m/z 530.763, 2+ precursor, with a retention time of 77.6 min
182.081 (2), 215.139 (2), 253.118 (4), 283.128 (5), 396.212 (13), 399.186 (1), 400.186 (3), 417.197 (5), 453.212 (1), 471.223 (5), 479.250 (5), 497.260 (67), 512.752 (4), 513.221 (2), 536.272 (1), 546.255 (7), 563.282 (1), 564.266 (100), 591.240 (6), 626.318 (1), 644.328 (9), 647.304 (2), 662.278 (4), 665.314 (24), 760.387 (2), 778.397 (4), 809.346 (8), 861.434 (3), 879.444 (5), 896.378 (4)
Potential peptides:
1. SSELFTLTY, 99%
Theoretical neutral mass: 1059.5124 Da
Bonds covered: 5 of 8
Source protein: Trafficking protein particle complex subunit 3 (TRAPPC3, O43617)
Measured neutral mass: 1059.511 Da
Residues the ladder does not order: S1-L4
Ion assignments:
y(1)	182.08
y(2)	283.13
y(3)	396.21
y(4)	497.26
y(5)	644.33
b(4)	417.20
b(5)	564.27
b(6)	665.31
b(7)	778.40
b(8)	879.44
y(4)-H2O	479.25
y(5)-H2O	626.32
b(4)-H2O	399.19
b(5)-H2O	546.26
b(6)-H2O	647.30
b(7)-H2O	760.39
b(8)-H2O	861.43
a(5)	536.27
int. TL	215.14
Another precursor seems to contribute: EEFGQAFSF (2+, m/z 531.23): y(2) 253.12, y(3) 400.19, y(4) 471.22, b(5) 591.24, b(6) 662.28, b(7) 809.35, b(8) 896.38

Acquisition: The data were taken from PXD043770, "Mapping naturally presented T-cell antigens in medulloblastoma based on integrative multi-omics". The sample analysed here came from Homo sapiens. Sample conditions: material: brain tumor tissue; clinical group: medulloblastoma; extract: HLA class I immunoprecipitation (W6/32). The peptides went into the measurement without being digested by a protease. Fragment spectra were generated by CID and measured on Orbitrap Fusion Lumos.